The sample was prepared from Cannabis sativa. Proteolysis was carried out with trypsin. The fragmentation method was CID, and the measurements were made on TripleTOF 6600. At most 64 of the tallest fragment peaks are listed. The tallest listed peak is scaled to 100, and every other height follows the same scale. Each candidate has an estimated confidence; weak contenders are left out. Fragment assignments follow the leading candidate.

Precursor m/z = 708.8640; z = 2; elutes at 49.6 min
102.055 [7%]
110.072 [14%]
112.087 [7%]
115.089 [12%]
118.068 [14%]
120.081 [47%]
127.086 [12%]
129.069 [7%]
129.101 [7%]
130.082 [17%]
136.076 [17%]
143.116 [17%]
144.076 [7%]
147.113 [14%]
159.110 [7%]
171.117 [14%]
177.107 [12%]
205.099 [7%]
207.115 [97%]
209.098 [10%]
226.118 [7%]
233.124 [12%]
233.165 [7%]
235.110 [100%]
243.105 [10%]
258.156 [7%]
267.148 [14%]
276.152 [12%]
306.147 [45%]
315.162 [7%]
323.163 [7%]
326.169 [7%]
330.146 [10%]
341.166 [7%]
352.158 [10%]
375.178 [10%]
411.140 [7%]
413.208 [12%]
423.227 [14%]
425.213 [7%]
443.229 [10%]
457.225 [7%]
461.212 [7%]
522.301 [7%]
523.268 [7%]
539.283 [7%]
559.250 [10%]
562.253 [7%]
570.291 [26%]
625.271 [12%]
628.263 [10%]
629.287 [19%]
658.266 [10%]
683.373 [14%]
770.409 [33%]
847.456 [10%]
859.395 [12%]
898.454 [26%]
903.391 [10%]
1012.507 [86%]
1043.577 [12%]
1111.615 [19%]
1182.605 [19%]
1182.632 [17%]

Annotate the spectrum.
147.113: y1 +K, 276.152: y2 +E, 423.227: y3 +F, 570.291: y4 +F, 683.373: y5 +L, 770.409: y6 +S, 898.454: y7 +Q, 1012.507: y8 +N, 1182.605: y10 +AV, 235.110: b2 +SF, 306.147: b3 +A, 129.101: y1-H2O, 207.115: a2, 102.055: E immonium, 120.081: F immonium

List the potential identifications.
SFAVNQSLFFEK - 0.99

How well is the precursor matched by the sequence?
The calculated value is m/z 708.8615, and the resulting error is +3.5 ppm.